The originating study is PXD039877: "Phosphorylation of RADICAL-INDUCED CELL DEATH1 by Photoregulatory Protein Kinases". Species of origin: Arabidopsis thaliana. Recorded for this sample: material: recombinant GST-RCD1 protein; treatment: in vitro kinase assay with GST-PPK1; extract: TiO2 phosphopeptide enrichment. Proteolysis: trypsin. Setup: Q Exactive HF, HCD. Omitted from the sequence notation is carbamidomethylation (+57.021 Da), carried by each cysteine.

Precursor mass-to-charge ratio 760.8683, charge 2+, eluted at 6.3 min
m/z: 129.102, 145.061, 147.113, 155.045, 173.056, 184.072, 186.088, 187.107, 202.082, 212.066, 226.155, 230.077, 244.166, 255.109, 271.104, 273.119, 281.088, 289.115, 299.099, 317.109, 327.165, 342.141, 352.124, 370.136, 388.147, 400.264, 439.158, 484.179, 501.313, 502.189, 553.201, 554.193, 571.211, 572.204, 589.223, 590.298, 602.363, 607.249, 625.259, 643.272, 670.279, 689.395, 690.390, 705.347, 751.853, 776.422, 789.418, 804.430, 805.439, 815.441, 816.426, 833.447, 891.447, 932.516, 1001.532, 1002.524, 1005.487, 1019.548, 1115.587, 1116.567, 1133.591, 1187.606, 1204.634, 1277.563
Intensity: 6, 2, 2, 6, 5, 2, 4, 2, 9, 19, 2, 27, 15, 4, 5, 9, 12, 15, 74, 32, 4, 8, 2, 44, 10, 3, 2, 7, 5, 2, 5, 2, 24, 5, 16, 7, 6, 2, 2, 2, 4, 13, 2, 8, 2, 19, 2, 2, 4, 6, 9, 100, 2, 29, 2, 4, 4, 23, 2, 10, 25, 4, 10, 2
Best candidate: [+27.9949]-GSGSANSVGSSTTRPK [0.85]
Formula: C59H101N21O26
Matched intensity: 88%
Precursor neutral mass: 1519.722 Da
Residues the ladder does not order: G1-S2
Matched peaks: 129.102: y1-H2O; 145.061: a2; 147.113: y1; 155.045: b2-H2O; 173.056: b2; 186.088: internal AN; 187.107: internal SV; 202.082: a3; 212.066: b3-H2O; 226.155: y2-H2O; 230.077: b3; 244.166: y2; 255.109: internal SAN-H2O; 273.119: internal SAN; 289.115: a4; 299.099: b4-H2O; 317.109: b4; 370.136: b5-H2O; 388.147: b5; 400.264: y3; 484.179: b6-H2O; 501.313: y4; 502.189: b6; 571.211: b7-H2O; 589.223: b7; 602.363: y5; 670.279: b8-H2O; 689.395: y6; 776.422: y7; 815.441: y8-H2O; 816.426: y8-NH3; 833.447: y8; 932.516: y9; 1001.532: y10-H2O; 1002.524: y10-NH3; 1019.548: y10; 1115.587: y11-H2O; 1116.567: y11-NH3; 1133.591: y11; 1187.606: y12-NH3; 1204.634: y12; 1277.563: b14